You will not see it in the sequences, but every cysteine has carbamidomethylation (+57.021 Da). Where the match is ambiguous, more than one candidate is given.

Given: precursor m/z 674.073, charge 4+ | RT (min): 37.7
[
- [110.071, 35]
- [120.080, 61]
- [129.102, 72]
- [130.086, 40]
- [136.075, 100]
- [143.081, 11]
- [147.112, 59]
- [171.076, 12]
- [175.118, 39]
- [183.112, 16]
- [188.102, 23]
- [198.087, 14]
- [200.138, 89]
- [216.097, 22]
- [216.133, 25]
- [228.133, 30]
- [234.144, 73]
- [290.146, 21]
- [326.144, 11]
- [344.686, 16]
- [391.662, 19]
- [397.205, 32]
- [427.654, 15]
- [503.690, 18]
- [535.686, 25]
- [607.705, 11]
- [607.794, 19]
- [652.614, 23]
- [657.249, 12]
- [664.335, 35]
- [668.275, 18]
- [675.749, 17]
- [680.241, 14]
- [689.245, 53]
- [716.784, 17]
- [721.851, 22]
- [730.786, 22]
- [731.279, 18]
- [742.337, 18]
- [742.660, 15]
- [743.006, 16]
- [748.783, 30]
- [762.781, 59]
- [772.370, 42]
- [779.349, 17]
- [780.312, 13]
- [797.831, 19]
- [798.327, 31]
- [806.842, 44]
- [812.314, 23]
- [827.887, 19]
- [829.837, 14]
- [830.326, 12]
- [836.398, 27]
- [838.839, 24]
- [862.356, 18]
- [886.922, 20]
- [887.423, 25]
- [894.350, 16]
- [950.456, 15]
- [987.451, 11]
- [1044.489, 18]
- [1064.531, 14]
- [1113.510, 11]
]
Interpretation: NLIQHNNSTQTDIFYTDRLEDR, probability 99%
Mods: none | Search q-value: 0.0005 | Species: Homo sapiens | Observed mass: 2692.263 Da | Order not shown by the fragments: N1-L2, I3-Q4, N7-S8, F14-D17, R18-E20
Ion assignments:
m/z 175.118: y1
m/z 290.146: y2
m/z 344.686: y5 2+
m/z 607.794: y9 2+
m/z 664.335: y10 2+
m/z 721.851: y11 2+
m/z 772.370: y12 2+
m/z 836.398: y13 2+
m/z 886.922: y14 2+
m/z 987.451: y16 2+
m/z 1044.489: y17 2+
m/z 742.337: y18 3+
m/z 228.133: b2
m/z 887.423: y7-NH3
m/z 827.887: y13-NH3 2+
m/z 200.138: a2
m/z 110.071: immonium H
m/z 120.080: immonium F
m/z 136.075: immonium Y

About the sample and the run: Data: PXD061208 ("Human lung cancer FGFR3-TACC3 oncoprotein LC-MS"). Source species: Homo sapiens. The sample: strain: A549; material: cell lysate immunoprecipitate; genotype: FGFR3 overexpression; extract: anti-FLAG immunoprecipitation. Enzyme used for proteolysis: trypsin. Measured on Orbitrap Exploris 480 (HCD).